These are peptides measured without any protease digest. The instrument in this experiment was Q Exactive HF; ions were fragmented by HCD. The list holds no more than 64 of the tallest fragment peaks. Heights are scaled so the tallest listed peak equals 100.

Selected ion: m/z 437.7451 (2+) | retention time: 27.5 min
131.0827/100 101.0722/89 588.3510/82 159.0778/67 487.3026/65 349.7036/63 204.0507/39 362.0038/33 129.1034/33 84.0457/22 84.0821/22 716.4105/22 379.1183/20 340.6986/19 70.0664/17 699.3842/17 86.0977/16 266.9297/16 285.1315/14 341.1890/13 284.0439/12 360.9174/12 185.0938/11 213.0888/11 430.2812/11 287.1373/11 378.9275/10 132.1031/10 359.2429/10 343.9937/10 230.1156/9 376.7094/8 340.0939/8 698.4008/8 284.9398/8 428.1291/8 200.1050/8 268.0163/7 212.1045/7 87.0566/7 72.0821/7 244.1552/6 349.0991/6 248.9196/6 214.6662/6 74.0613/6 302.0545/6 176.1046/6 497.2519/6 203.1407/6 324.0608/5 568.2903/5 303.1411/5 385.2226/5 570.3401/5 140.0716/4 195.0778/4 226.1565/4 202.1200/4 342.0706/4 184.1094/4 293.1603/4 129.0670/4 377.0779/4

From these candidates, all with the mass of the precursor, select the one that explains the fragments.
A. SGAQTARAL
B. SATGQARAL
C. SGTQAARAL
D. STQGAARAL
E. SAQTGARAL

E, which is SAQTGARAL. b and y ions with a match: 4 for A, 6 for B, 4 for C, 4 for D and 10 for E.

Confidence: high
Fragment matches:
74.0613: T immonium
84.0457: Q-NH3 immonium
86.0977: L/I immonium
101.0722: Q immonium
129.0670: int. GA
131.0827: a2
132.1031: y1
159.0778: b2
200.1050: int. AQ
202.1200: int. QT-CO
203.1407: y2
212.1045: int. QT-H2O
230.1156: int. QT
244.1552: y5^2
287.1373: b3
349.7036: y7-H2O^2
359.2429: y3
385.2226: y8-H2O^2
430.2812: y4
487.3026: y5
570.3401: y6-H2O
588.3510: y6
698.4008: y7-H2O
699.3842: y7-NH3
716.4105: y7